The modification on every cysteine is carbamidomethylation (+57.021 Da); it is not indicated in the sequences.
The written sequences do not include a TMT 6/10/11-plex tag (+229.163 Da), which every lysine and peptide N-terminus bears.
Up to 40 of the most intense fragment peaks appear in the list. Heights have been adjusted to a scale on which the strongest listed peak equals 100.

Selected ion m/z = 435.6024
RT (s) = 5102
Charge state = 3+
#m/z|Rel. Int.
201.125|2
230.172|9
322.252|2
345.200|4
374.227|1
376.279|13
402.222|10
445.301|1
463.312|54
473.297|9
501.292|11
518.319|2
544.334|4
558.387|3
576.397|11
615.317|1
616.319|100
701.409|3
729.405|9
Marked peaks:
616.319 → b4
463.312 → y2
376.279 → y1
576.397 → y3
501.292 → b3
402.222 → b2
473.297 → a3
729.405 → b5
230.172 → whole tag
345.200 → b1
701.409 → a5
558.387 → y3-18
201.125 → internal LS
445.301 → y2-18
374.227 → a2
Assignment: DGVDILSK
Probability: 0.99
Modifications: only the fixed ones
Calculated monoisotopic mass: 1303.7753 Da
Precursor error: +7.7 ppm
Matched intensity: 96%
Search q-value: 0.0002
Source protein: Nicotinate-nucleotide--dimethylbenzimidazole phosphoribosyltransferase (cobT, B8G2F3)
Position in protein: 248-255
Organism: Desulfitobacterium hafniense

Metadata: Source species: Desulfitobacterium hafniense DCB-2. Sample conditions: strain: DCB-2; material: cells; extract: OFF-Gel peptide fraction; fraction: 01. Peptides were generated by digestion with trypsin. Instrument used: Orbitrap Fusion Lumos. Fragmentation used: HCD.